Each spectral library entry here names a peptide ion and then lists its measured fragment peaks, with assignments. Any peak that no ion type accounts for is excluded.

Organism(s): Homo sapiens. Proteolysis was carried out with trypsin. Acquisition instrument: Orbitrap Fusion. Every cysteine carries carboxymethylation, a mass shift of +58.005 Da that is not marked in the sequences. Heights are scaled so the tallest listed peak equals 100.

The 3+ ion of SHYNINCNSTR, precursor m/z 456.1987
110.071 = 19 imm. H, 136.076 = 16 imm. Y, 158.093 = 13 y1-NH3
175.119 = 45 y1, 197.104 = 10 a2, 225.098 = 97 b2
259.140 = 9 y2-NH3, 276.066 = 12 internal-NC, 276.166 = 16 y2
278.114 = 13 internal-YN, 363.200 = 66 y3, 388.163 = 69 b3
415.175 = 9 internal-HYN, 460.216 = 11 y4-NH3, 474.211 = 16 a4
477.244 = 37 y4, 502.207 = 100 b4, 615.292 = 19 b5
620.249 = 15 y5-H2O, 621.234 = 16 y5-NH3, 638.258 = 65 y5
735.274 = 12 y6-NH3, 752.305 = 24 y6
Certainty: 0.99

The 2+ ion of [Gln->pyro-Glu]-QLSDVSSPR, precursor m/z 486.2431
157.061 = 4 internal-SS-H2O, 158.093 = 3 y1-NH3, 175.071 = 5 internal-SS
175.119 = 17 y1, 187.108 = 24 internal-VS, 197.129 = 24 a2
201.123 = 9 internal-LS, 203.066 = 17 internal-SD, 225.123 = 18 b2
255.145 = 24 y2-NH3, 272.172 = 15 y2, 284.161 = 4 a3
312.155 = 8 b3, 359.205 = 21 y3, 409.173 = 14 b4-H2O
427.184 = 22 b4, 446.238 = 100 y4, 545.307 = 33 y5
660.334 = 11 y6, 729.359 = 4 y7-H2O, 747.372 = 7 y7
Certainty: 0.99